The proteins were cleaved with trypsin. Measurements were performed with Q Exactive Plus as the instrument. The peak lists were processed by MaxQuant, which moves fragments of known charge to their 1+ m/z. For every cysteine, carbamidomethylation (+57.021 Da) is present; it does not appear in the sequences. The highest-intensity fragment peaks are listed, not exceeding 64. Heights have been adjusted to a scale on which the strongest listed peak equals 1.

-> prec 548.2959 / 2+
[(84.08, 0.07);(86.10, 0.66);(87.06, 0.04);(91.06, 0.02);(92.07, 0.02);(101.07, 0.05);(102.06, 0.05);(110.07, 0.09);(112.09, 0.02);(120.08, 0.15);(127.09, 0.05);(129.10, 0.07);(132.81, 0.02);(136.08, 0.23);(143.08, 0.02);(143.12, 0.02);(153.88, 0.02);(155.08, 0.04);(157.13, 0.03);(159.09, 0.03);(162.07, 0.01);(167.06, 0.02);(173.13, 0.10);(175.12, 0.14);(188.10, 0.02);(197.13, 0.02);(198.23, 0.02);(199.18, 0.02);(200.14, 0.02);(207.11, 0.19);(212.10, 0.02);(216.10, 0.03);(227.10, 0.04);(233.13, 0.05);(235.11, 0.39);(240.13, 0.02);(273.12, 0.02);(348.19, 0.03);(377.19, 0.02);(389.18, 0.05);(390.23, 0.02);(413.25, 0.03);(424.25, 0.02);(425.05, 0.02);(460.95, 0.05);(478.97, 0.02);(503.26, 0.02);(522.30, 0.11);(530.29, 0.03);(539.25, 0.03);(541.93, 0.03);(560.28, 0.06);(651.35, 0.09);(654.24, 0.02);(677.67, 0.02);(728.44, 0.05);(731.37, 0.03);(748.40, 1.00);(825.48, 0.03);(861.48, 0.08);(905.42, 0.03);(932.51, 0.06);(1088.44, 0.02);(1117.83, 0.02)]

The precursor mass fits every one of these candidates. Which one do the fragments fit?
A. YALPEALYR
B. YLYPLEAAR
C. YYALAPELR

The answer is A. Number of matched b and y ions: 8 for A, 2 for B and 2 for C.

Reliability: 99%
Peak labels:
imm L/I	86.10
imm E	102.06
imm R-NH3	112.09
imm Y	136.08
y(1)	175.12
a(2)	207.11
PE internal	227.10
b(2)	235.11
b(3)	348.19
y(4)	522.30
y(5)	651.35
y(6)-NH3	731.37
y(6)	748.40
y(7)	861.48
y(8)	932.51